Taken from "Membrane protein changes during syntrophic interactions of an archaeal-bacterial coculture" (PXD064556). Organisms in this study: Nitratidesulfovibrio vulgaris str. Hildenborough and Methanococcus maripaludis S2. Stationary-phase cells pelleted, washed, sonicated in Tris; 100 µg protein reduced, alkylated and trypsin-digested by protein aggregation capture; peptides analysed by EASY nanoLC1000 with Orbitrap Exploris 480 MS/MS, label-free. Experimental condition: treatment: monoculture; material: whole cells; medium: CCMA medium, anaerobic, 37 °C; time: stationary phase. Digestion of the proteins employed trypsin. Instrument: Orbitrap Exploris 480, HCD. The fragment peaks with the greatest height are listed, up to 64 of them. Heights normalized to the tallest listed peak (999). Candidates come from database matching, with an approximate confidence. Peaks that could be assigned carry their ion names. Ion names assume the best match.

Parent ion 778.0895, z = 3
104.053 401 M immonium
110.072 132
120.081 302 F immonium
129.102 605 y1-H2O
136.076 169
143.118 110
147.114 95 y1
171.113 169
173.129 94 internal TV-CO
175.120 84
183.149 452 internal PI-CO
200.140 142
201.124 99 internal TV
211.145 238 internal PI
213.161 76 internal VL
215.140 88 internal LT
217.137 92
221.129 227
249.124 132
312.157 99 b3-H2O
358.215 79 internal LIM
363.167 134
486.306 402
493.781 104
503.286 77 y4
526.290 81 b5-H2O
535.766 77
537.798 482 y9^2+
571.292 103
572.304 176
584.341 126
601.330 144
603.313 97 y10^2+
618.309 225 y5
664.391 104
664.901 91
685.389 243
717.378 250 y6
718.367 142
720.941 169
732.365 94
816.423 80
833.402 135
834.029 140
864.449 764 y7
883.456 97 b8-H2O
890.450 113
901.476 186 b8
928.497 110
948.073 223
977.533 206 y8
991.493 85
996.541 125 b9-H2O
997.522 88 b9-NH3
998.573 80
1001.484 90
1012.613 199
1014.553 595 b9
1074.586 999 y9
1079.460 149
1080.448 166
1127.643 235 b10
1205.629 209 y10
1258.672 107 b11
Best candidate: ETVLTKNDLIMPIFVDENLK (99%)
Modifications: none
Chemical formula: C105H174N24O33S
Monoisotopic mass: 2331.2396 Da
Explained intensity: 60%
Protein: Delta-aminolevulinic acid dehydratase (hemB, Q6LXT9)
Protein's organism: Methanococcus maripaludis
Neutral mass: 2331.247 Da
Stretches of unproven order: E1-D8, E17-L19